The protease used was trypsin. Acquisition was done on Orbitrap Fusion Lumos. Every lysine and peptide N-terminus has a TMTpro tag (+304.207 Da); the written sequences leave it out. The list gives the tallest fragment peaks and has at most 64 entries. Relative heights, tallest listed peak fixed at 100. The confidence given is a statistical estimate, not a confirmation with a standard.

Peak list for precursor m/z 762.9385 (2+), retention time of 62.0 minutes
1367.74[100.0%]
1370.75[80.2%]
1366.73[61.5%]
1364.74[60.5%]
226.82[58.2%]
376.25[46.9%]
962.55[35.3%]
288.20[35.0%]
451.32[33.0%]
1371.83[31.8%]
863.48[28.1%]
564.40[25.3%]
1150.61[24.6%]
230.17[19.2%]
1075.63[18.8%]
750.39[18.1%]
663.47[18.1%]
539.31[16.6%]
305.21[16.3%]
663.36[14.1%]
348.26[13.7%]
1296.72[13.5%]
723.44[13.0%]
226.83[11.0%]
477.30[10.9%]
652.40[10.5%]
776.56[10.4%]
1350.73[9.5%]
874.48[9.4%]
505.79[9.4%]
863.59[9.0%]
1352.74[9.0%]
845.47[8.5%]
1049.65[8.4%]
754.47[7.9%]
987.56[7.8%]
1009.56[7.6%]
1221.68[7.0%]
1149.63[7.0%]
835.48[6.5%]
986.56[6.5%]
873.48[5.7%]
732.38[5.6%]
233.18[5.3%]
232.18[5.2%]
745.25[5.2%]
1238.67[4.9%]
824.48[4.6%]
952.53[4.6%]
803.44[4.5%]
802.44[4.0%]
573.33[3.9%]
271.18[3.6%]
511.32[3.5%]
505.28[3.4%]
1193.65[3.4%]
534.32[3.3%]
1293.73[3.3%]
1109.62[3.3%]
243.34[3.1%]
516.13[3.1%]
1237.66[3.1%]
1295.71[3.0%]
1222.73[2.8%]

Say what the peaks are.
ion	m/z
b1	376.25
y2	288.20
b2	539.31
intact tag	305.21
a1	348.26
b4	723.44
b3	652.40
y9 M+1	987.56
b7	1009.56
y10	1149.63
y9	986.56
y8	873.48
b5	824.48
y7	802.44
y5	573.33
y2-NH3	271.18
a2	511.32
b9	1237.66

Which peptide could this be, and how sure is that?
1) AYLATQGVEIR 0.99
Apparently also in the isolation window: ATGESIVLK (2+), giving y1 451.32, b2 477.30, b3 534.32, y2 564.40, b4 663.36, y3 663.47, b5 750.39, y4 776.56, b6 863.48, y5 863.59, b7 962.55, y7 1049.65, b8 1075.63